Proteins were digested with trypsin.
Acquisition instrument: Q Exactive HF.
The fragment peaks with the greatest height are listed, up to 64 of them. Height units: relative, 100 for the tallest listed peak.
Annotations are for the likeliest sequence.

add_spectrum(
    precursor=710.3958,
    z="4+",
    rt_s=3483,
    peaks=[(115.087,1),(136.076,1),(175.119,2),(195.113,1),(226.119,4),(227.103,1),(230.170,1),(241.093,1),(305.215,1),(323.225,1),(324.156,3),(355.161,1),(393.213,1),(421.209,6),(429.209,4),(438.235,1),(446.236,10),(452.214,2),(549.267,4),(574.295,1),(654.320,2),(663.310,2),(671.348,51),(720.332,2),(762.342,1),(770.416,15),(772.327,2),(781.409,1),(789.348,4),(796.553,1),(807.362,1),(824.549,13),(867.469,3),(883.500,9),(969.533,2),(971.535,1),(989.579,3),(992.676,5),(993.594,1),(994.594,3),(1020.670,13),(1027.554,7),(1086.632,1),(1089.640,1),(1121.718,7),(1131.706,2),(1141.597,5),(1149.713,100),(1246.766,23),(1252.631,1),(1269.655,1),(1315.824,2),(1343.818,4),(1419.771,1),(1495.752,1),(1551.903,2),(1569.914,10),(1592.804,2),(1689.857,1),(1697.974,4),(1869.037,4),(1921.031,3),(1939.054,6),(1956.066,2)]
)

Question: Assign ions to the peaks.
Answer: y1 = 175.12; y4 = 446.24; y5 = 574.30; y6 = 671.35; y7 = 770.42; y8 = 883.50; y10 = 1027.55; y11 = 1141.60; y12 = 1269.66; y14 = 1495.75; y15 = 1592.80; y16 = 1689.86; b2 = 824.55; b4 = 1020.67; b5 = 1149.71; b6 = 1246.77; b7 = 1343.82; b9 = 1569.91; b10 = 1697.97; b12 = 1869.04; b13 = 1956.07; y4-NH3 = 429.21; y6-NH3 = 654.32; y12-NH3 = 1252.63; b5-H2O = 1131.71; b9-H2O = 1551.90; b13-NH3 = 1939.05; b13-H2O++ = 969.53; a2 = 796.55; a4 = 992.68; a5 = 1121.72; a7 = 1315.82; internal-PP = 195.11; internal-PQ = 226.12; internal-EP = 227.10; internal-EPP = 324.16; internal-PEQ = 355.16; internal-EPPP = 421.21; internal-PPEQ = 452.21; internal-PPPEQ = 549.27; internal-PPPEQN = 663.31; tag ion = 305.22

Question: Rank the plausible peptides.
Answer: (+304.21)-SK(+304.21)PVEPPPEQNGSIVPQPSSR
Estimated confidence: firm

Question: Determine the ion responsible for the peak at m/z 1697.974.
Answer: That peak, m/z 1697.974, is b10: the first 10 residues (SKPVEPPPEQ), charge 1+.

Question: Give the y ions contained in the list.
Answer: y1, y4, y5, y6, y7, y8, y10, y11, y12, y14, y15 and y16.

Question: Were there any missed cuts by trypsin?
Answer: None were missed.